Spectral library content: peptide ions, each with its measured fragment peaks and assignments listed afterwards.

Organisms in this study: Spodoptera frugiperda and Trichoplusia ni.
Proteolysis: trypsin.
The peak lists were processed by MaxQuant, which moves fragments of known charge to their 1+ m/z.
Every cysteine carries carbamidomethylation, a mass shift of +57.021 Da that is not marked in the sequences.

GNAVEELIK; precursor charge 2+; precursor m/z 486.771
'115.05': 50
'120.08': 77
'127.05': 424
'127.09': 73
'129.10': 163 "y1-H2O"
'130.09': 177 "y1-NH3"
'136.08': 25
'138.02': 27
'141.07': 32
'143.12': 137 "internal AV-CO"
'144.08': 64 "a2"
'147.11': 380 "y1"
'155.05': 394 "b2-NH3"
'158.09': 51 "internal NA-CO"
'171.11': 78 "internal AV"
'172.07': 1000 "b2"
'175.09': 32
'175.12': 32
'180.08': 23
'186.09': 24 "internal NA"
'187.14': 53
'198.09': 309
'199.18': 44 "internal LI-CO"
'201.12': 38 "internal VE-CO"
'208.07': 32
'215.11': 26 "a3"
'215.14': 29 "internal EL-CO"
'225.10': 26 "b3-H2O"
'226.08': 110 "b3-NH3"
'227.18': 22 "internal LI"
'229.12': 105 "internal VE"
'231.10': 25 "internal EE-CO"
'233.17': 32
'240.13': 56
'241.08': 33 "internal EE-H2O"
'242.19': 39 "y2-H2O"
'243.11': 311 "b3"
'243.13': 61 "internal EL"
'259.09': 299 "internal EE"
'260.20': 325 "y2"
'279.15': 80
'297.16': 810
'300.16': 28 "internal AVE"
'307.14': 27
'325.15': 40 "b4-NH3"
'326.17': 43
'354.17': 132 "internal EEL-H2O"
'358.16': 177 "internal VEE"
'372.18': 350 "internal EEL"
'373.28': 160 "y3"
'429.20': 123 "internal AVEE"
'439.25': 22
'457.27': 27
'471.24': 119 "internal VEEL"
'484.31': 36 "y4-H2O"
'502.32': 148 "y4"
'514.29': 49
'542.28': 85
'565.22': 47
'613.36': 153 "y5-H2O"
'631.37': 625 "y5"
'730.44': 281 "y6"
'768.38': 21
'801.47': 220 "y7"
Certainty: 99%

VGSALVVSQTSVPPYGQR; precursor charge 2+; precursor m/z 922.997
'110.07': 27
'120.08': 35
'129.10': 41 "a2"
'136.08': 30 "Y immonium"
'147.11': 27
'175.12': 131 "y1"
'197.13': 33 "internal VP"
'198.09': 53 "internal SQ-H2O"
'199.18': 38
'213.16': 33 "internal LV"
'215.14': 55
'216.10': 47 "internal SQ"
'226.12': 49 "b3-H2O"
'243.13': 45
'244.13': 36 "b3"
'244.16': 28
'254.15': 31 "internal SAL-H2O"
'270.18': 28
'272.16': 34 "internal SAL"
'284.20': 41 "internal ALV"
'297.16': 79 "b4-H2O"
'301.19': 50
'315.17': 85 "b4"
'329.18': 142 "internal GSAL"
'331.21': 51
'347.17': 90
'353.22': 37
'360.20': 62 "y3"
'369.21': 65
'383.23': 65
'396.23': 26
'400.26': 130 "a5"
'410.24': 114 "b5-H2O"
'414.24': 44 "internal VVSQ"
'428.25': 245 "b5"
'446.24': 60
'460.25': 82
'482.30': 81
'497.27': 37
'499.32': 67 "a6"
'509.31': 96 "b6-H2O"
'527.32': 157 "b6"
'561.27': 67
'596.34': 45
'620.31': 51 "y5"
'626.39': 36 "b7"
'657.33': 91
'699.36': 34
'700.34': 200 "y6-NH3"
'717.37': 1000 "y6"
'816.44': 83 "y7"
'828.41': 26
'903.47': 144 "y8"
'1002.49': 26
'1004.52': 206 "y9"
'1046.53': 28
'1115.55': 67 "y10-NH3"
'1132.57': 70 "y10"
'1202.59': 27 "y11-NH3"
'1219.61': 480 "y11"
'1300.66': 38 "y12-H2O"
'1318.68': 448 "y12"
'1417.74': 194 "y13"
'1530.83': 33 "y14"
Certainty: 99%

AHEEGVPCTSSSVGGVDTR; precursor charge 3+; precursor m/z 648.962
'110.07': 161 "H immonium"
'115.09': 135
'129.10': 94
'133.04': 41 "C(cam) immonium"
'136.08': 39
'147.11': 58
'157.06': 39
'158.09': 34 "y1-NH3"
'159.11': 74 "internal SV-CO"
'167.08': 71
'171.08': 78 "internal TS-H2O"
'173.09': 76
'175.12': 127 "y1"
'181.11': 41 "a2"
'183.06': 34
'185.13': 172
'187.11': 83 "internal SV"
'189.09': 58 "internal TS"
'191.10': 76
'192.08': 62
'201.12': 35
'209.10': 221 "b2"
'230.10': 136 "internal PC-CO"
'239.18': 38
'250.12': 97
'256.13': 43
'258.09': 195 "internal PC"
'259.14': 44 "y2-NH3"
'262.14': 44
'267.11': 37 "internal HE"
'268.13': 95
'276.17': 939 "y2"
'284.20': 102
'329.14': 118 "internal GGVD"
'338.15': 106 "b3"
'341.13': 43 "internal PCT-H2O"
'341.18': 59
'347.16': 41
'353.22': 37
'359.14': 68 "internal PCT"
'359.19': 35
'371.23': 80
'391.19': 74 "y3"
'428.16': 50
'428.21': 40
'445.70': 34
'467.19': 60 "b4"
'524.21': 173 "b5"
'525.72': 34 "b10-H2O^2"
'547.28': 152 "y5"
'552.24': 36
'595.28': 238 "a6"
'604.31': 756 "y6"
'623.28': 1000 "b6"
'703.37': 208 "y7"
'720.33': 36 "b7"
'789.35': 51
'790.41': 203 "y8"
'877.44': 195 "y9"
'880.36': 64 "b8"
'928.45': 35
'964.47': 150 "y10"
'1065.52': 126 "y11"
'1225.53': 34
Certainty: 99%

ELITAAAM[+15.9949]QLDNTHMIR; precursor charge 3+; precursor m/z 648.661
'110.07': 214 "H immonium"
'120.04': 86
'120.08': 507
'129.10': 171
'130.09': 116
'131.12': 80
'136.08': 1000
'143.08': 63
'143.12': 95
'145.10': 77
'147.11': 193
'163.09': 104
'173.09': 103
'174.05': 139
'175.12': 365 "y1"
'185.07': 202
'185.16': 124
'187.14': 974
'197.13': 192
'203.08': 91
'213.07': 431
'213.16': 94
'215.14': 886 "a2"
'225.12': 95 "b2-H2O"
'243.13': 266 "b2"
'244.13': 107 "internal TAA"
'246.16': 153
'254.15': 100
'272.16': 84
'283.14': 167
'288.20': 97 "y2"
'294.15': 118
'304.13': 208
'314.17': 108
'316.17': 113
'342.11': 78
'346.18': 96
'347.20': 133
'393.22': 94
'413.24': 86
'419.24': 99 "y3"
'421.25': 102
'472.25': 76
'492.28': 74
'556.30': 115 "y4"
'625.29': 110
'706.38': 63
'732.37': 609
'771.39': 94 "y6"
'772.37': 105
'785.46': 68
'805.45': 62
'829.38': 407
'879.43': 174
'886.42': 245 "y7"
'950.47': 163
'976.45': 241
'999.50': 204 "y8"
'1079.57': 107
'1081.51': 225
'1084.60': 68
'1127.56': 127 "y9"
'1210.60': 89 "y10-CH4SO"
'1274.60': 70 "y10"
Certainty: 99%